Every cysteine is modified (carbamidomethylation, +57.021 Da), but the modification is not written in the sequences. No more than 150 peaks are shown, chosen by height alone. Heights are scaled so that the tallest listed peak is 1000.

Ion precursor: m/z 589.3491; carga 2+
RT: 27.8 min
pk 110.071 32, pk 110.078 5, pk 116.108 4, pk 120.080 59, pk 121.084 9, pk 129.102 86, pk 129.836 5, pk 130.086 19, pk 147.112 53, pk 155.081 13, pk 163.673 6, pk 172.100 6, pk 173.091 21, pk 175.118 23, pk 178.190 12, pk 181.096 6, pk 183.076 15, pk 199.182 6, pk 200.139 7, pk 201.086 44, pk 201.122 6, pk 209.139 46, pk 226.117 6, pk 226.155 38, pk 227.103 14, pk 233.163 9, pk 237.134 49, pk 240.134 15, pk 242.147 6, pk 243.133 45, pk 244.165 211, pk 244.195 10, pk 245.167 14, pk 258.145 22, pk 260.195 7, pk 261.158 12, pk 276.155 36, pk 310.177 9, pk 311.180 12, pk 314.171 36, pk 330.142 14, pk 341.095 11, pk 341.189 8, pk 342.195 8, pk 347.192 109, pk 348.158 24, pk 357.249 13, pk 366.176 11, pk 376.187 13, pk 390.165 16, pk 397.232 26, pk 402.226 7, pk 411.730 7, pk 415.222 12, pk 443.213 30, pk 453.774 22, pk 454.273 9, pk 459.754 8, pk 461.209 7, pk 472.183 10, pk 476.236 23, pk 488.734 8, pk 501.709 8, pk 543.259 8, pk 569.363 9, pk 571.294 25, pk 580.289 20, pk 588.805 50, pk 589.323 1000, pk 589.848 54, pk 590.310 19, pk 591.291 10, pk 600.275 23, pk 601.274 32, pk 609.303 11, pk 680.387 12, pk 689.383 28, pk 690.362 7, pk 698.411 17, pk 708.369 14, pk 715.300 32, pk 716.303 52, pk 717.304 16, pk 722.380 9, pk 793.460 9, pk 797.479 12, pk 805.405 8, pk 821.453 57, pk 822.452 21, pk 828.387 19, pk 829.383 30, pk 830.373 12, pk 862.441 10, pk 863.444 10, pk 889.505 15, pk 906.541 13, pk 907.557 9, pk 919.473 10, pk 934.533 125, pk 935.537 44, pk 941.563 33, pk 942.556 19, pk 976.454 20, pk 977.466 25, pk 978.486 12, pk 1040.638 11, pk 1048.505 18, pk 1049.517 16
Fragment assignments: 147.112 -> y1 +K; 244.165 -> y2 +P; 357.249 -> y3 +I; 941.563 -> y8; 1040.638 -> y9 +V; 237.134 -> b2 +HV; 366.176 -> b3 +E; 609.303 -> b5 +KD; 708.369 -> b6 +V; 821.453 -> b7 +L; 934.533 -> b8 +I; 129.102 -> y1-H2O; 130.086 -> y1-NH3; 226.155 -> y2-H2O; 591.291 -> b5-H2O; 690.362 -> b6-H2O; 402.226 -> b7-H2O++; 209.139 -> a2; 793.460 -> a7; 906.541 -> a8; 110.071 -> immonium H; 245.167 -> y2 isotope; 822.452 -> b7 isotope; 935.537 -> b8 isotope
Putative IDs:
- HVEKDVLIPK: 99%
PTMs: none
Molecular formula: C54H92N14O15
Calculated mass: 1176.6867 Da
Precursor error: -2.6 ppm
Explained intensity: 27%
Source protein: COX assembly mitochondrial protein homolog (CMC1, Q7Z7K0)
Position in protein: 12-21
Protein's organism: Homo sapiens
Order not fixed by the main ion series: K4-D5

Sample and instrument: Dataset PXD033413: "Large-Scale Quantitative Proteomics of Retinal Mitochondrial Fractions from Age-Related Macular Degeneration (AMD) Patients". Taxon: Homo sapiens. Experimental condition: material: retinal pigment epithelium, organelle-enriched fraction; clinical group: no AMD (Minnesota Grading System stage 1). Proteolysis was carried out with trypsin. The peptides were measured on Orbitrap Fusion Lumos.